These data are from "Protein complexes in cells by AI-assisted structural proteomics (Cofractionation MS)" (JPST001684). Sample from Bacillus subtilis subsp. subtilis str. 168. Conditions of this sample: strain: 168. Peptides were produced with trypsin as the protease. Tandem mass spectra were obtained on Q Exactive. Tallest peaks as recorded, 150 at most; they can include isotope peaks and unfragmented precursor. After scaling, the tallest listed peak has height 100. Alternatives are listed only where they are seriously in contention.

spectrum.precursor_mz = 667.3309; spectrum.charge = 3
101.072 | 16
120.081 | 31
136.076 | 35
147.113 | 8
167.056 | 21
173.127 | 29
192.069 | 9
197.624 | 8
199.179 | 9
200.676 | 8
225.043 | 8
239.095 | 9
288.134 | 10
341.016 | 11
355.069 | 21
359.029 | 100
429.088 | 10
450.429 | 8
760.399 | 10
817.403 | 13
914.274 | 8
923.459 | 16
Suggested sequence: RFDDLLYLM[Oxidation]PAAQTSDK [0.90]
Formula: C88H138N22O29S; Monoisotopic mass: 1998.9721 Da; Explained intensity: 32%; Cleavages seen: 4 of 16; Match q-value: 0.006; Protein: Septum site-determining protein MinD (minD, Q01464); Protein positions: 79-95; Observed mass: 1998.971 Da; Order not fixed by the main ion series: R1-L6, L8-M9, P10-D16
Peak annotations: immonium Q = 101.072 | immonium F = 120.081 | immonium Y = 136.076 | y1 = 147.113 | b6 = 760.399 | y8 = 817.403 | b7 = 923.459